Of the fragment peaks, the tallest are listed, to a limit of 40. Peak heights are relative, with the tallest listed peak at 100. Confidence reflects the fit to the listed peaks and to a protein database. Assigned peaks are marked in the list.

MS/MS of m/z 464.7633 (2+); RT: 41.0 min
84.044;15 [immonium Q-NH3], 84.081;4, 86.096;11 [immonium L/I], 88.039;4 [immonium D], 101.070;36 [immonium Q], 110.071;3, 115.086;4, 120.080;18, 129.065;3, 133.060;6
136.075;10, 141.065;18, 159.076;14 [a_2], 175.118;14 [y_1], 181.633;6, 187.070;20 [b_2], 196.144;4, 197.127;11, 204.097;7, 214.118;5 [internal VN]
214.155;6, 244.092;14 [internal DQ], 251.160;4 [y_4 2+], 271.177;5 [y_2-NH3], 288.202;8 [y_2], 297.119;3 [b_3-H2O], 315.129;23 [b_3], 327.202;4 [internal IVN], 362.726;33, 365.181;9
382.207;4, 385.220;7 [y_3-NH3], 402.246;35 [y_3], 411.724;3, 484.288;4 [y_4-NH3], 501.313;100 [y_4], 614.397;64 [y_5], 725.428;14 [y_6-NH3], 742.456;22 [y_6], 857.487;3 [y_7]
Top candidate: ADQIVNLR
Match probability: 99%
Monoisotopic mass: 927.5138 Da
Intensity explained: 74%
Backbone bonds with an ion: 7 of 7
Precursor neutral mass: 927.512 Da
Residues whose order the peaks leave open: none

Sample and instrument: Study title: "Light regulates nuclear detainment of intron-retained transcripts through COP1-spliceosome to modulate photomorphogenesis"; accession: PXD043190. The sample analysed here came from Arabidopsis thaliana. Sample details: genotype: DCS1 overexpression (YFP tag); treatment: immunoprecipitation bait DCS1 (YFP tag). Proteolysis: trypsin. Peptides were fragmented with HCD and the spectra were recorded on Orbitrap Fusion.